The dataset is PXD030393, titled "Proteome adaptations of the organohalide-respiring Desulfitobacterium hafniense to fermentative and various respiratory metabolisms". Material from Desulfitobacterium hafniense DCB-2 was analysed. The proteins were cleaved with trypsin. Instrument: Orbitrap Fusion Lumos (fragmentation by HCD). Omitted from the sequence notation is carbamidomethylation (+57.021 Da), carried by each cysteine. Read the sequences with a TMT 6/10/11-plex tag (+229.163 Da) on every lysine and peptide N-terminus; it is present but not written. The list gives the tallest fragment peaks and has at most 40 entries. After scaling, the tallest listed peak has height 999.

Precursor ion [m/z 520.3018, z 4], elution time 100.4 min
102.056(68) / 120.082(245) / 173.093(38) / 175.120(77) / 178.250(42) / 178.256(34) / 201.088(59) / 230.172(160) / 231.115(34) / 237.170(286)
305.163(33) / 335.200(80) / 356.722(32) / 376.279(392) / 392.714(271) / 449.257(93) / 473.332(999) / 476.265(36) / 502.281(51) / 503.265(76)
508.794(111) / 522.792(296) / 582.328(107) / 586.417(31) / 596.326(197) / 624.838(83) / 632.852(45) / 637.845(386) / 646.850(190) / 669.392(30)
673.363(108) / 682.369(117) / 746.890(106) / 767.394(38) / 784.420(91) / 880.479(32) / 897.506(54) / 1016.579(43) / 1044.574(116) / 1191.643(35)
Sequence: ARPDDIFFTAELPK, 99%
Precursor mass error: +8.0 ppm
Matched intensity: 86%
Cleavages seen: 10 of 13
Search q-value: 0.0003
Taxon: Desulfitobacterium hafniense
Measured neutral mass: 2077.178 Da
Residues the ladder does not order: A1-D4
Assigned peaks:
102.056(68) (E immonium) / 120.082(245) (F immonium) / 173.093(38) (internal-TA) / 175.120(77) (?) / 178.250(42) (?) / 178.256(34) (?) / 201.088(59) (internal-AE) / 230.172(160) (intact tag) / 231.115(34) (?) / 237.170(286) (y(2)++)
305.163(33) (?) / 335.200(80) (b(4)++) / 356.722(32) (?) / 376.279(392) (y(1)) / 392.714(271) (b(5)++) / 449.257(93) (b(6)++) / 473.332(999) (y(2)) / 476.265(36) (?) / 502.281(51) (?) / 503.265(76) (?)
508.794(111) (?) / 522.792(296) (b(7)++) / 582.328(107) (?) / 586.417(31) (y(3)) / 596.326(197) (b(8)++) / 624.838(83) (?) / 632.852(45) (?) / 637.845(386) (b(9)-H2O++) / 646.850(190) (b(9)++) / 669.392(30) (b(4))
673.363(108) (b(10)-H2O++) / 682.369(117) (b(10)++) / 746.890(106) (b(11)++) / 767.394(38) (b(5)-NH3) / 784.420(91) (b(5)) / 880.479(32) (b(6)-NH3) / 897.506(54) (b(6)) / 1016.579(43) (a(7)) / 1044.574(116) (b(7)) / 1191.643(35) (b(8))